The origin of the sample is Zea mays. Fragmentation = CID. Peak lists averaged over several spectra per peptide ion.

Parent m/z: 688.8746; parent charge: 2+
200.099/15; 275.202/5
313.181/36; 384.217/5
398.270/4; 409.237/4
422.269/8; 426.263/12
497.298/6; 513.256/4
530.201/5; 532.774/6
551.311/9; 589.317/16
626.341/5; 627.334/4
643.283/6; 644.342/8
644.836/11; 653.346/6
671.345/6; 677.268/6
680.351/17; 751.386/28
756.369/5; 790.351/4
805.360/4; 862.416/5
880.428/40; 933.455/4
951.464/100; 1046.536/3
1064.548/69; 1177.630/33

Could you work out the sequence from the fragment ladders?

The precursor is at m/z 688.8746, its charge is 2+, and its neutral mass is 1375.735 Da.

y series | from C-terminus | start H2O + H+ (19.018):
y2 275.202: +256.184 = possibly K + K
y3 422.269: +147.067 = F
y4 551.311: +129.042 = E
y5 680.351: +129.040 = E
y6 751.386: +71.035 = A
y7 880.428: +129.042 = E
y8 951.464: +71.036 = A
y9 1064.548: +113.084 = L/I
y10 1177.630: +113.082 = L/I
MH+ - last y ion: 199.11 = tentatively A + Q, order unknown

b-ion ladder, read starting at the N-terminus, from a single proton (1.007):
b2 200.099: +199.092 = tentatively A + Q, order unknown
b3 313.181: +113.082 = L/I
b4 426.263: +113.082 = L/I
b5 497.298: +71.035 = A
b6 626.341: +129.043 = E

Combined: [199.092 Da]LLAEAEEF[256.184 Da]. These steps give only the mass of each gap. Any L could be I.

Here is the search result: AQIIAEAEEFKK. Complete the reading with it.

199.092 Da is AQ, whose residues add up to 199.096.
256.184 Da is KK, whose residues add up to 256.190.
Its calculated mass is 1375.735 Da, and the precursor gives 1375.735.

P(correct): 99%
Ion assignments: 275.202 is y_2; 422.269 is y_3; 551.311 is y_4; 680.351 is y_5; 751.386 is y_6; 880.428 is y_7; 951.464 is y_8; 1064.548 is y_9; 532.774 is y_9^2; 1177.630 is y_10; 589.317 is y_10^2; 653.346 is y_11^2; 200.099 is b_2; 313.181 is b_3; 426.263 is b_4; 497.298 is b_5; 626.341 is b_6; 862.416 is y_7-18; 933.455 is y_8-18; 1046.536 is y_9-18; 644.342 is y_11-18^2; 644.836 is y_11-17^2; 409.237 is b_4-17; 398.270 is a_4; 627.334 is b_6 iso1